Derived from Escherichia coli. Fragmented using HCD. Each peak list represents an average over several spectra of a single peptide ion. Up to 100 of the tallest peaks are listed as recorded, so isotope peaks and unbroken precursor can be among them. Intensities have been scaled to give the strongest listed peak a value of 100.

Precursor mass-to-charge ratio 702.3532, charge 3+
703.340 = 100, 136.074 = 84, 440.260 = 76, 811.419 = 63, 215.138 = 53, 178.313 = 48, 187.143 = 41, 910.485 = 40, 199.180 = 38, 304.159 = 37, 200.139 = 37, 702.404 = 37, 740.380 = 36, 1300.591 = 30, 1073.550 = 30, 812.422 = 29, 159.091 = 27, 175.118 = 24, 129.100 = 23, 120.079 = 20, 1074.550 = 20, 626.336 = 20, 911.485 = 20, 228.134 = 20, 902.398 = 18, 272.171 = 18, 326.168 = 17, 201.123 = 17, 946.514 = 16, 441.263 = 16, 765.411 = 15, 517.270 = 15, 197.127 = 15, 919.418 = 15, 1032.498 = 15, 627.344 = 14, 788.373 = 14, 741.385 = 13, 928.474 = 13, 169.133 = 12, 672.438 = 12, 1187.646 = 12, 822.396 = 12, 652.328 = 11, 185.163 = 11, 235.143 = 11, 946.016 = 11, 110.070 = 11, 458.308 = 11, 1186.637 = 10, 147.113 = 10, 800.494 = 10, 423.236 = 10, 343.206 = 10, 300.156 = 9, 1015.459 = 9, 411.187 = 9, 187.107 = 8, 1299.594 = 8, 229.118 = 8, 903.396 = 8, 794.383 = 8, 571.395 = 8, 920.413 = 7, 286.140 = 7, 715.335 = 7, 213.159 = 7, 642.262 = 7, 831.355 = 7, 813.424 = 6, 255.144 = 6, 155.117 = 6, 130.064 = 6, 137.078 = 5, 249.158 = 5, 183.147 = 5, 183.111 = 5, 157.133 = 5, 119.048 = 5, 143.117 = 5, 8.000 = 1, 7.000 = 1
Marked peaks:
y(1): 175.118
y(2): 272.171
y(3): 343.206
y(4): 440.260
y(5): 626.336
y(6): 740.380
y(7): 811.419
y(8): 910.485
y(9): 1073.550
y(10): 1186.637
b(2): 228.134
b(8): 919.418
b(9): 1032.498
y(2)-NH3: 255.144
y(4)-NH3: 423.236
y(7)-NH3: 794.383
b(7)-NH3: 831.355
b(8)-NH3: 902.398
b(9)-NH3: 1015.459
a(2): 200.139
internal-DL-CO: 201.123
internal-DL: 229.118
internal-DLA: 300.156
imm. Y: 136.074
imm. W: 159.091
imm. Y isotope: 137.078
y(4) isotope: 441.263
y(5) isotope: 627.344
y(6) isotope: 741.385
y(7) isotope: 812.422
y(7) 2nd isotope: 813.424
b(8)-NH3 isotope: 903.396
y(8) isotope: 911.485
b(8) isotope: 920.413
y(9) isotope: 1074.550
y(10) isotope: 1187.646
Candidate sequences:
#1 NLNDYDLALYVANWPAPR, 0.99
Modifications: none
Elemental formula: C97H141N25O28
Theoretical neutral mass: 2104.0378 Da
Matched intensity: 50%
Bonds covered: 11 of 17
Protein's organism: Escherichia coli